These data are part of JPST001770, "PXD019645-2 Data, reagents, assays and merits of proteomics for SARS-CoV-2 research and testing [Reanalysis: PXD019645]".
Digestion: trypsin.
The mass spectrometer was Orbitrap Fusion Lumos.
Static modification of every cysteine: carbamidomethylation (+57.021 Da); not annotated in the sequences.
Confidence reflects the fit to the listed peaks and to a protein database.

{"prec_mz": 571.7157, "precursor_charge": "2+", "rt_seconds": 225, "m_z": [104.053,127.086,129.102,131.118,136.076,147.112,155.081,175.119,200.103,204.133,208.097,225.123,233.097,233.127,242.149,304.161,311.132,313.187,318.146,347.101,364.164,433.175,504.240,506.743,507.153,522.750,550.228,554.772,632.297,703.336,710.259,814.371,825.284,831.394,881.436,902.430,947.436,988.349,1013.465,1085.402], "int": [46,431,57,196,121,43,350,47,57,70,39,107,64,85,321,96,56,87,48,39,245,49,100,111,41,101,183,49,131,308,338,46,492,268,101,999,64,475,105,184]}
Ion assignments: 147.112 y1, 204.133 y2, 364.164 y3, 550.228 y5, 710.259 y6, 825.284 y7, 988.349 y8, 1085.402 y9, 155.081 b2, 318.146 b3, 433.175 b4, 129.102 y1-H2O, 127.086 a2, 347.101 int CGE, 136.076 imm(Y)
Peptide: GPYDCGECGK
Posterior probability: 99%
Elemental formula: C45H67N13O18S2
Calculated monoisotopic mass: 1141.4168 Da
Mass error: +0.0 ppm
Matched intensity: 46%
Bonds covered: 8 of 9
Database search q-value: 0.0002
Order taken from the database: G6-E7
Likely also present: LQAQAQAEER, charge 2, m/z 572.29; its peaks: 175.119 y1, 242.149 b2, 304.161 y2, 313.187 b3, 504.240 y4, 632.297 y5, 703.336 y6, 831.394 y7, 902.430 y8